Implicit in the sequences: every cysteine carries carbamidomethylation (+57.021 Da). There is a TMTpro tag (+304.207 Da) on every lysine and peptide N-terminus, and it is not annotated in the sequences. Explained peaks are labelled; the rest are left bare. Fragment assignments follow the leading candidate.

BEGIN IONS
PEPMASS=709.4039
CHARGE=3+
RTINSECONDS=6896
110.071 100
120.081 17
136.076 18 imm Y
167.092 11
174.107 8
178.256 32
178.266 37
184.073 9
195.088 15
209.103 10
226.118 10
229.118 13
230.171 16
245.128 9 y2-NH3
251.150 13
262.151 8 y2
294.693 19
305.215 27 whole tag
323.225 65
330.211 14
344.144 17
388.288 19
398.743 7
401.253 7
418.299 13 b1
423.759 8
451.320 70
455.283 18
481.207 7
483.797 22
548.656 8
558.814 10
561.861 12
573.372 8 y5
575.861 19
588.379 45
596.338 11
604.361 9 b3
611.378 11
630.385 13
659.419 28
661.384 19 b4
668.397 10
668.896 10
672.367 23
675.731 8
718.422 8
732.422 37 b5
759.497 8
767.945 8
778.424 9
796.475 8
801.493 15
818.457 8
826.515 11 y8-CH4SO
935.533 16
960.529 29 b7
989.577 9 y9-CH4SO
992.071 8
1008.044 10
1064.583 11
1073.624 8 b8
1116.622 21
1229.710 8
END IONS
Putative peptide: LADGAIDLYAM(+15.99)VVVLSR
Chance of being right: 0.90
Other possibilities: none in contention
PTMs: oxidation on M11
Precursor mass error: +5.7 ppm
Intensity explained: 19%
Bonds covered: 8 of 16
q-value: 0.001
Taxon: Mus musculus
Measured neutral mass: 2125.190 Da
Stretches of unproven order: A2-D3, I6-D7, Y9-V12, V13-L15, S16-R17

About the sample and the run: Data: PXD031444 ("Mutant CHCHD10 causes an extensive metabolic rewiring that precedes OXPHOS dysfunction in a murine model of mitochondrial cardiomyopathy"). The sample comes from Mus musculus. Sample conditions: material: heart. Enzyme used for proteolysis: trypsin. Acquisition: HCD on Orbitrap Fusion Lumos.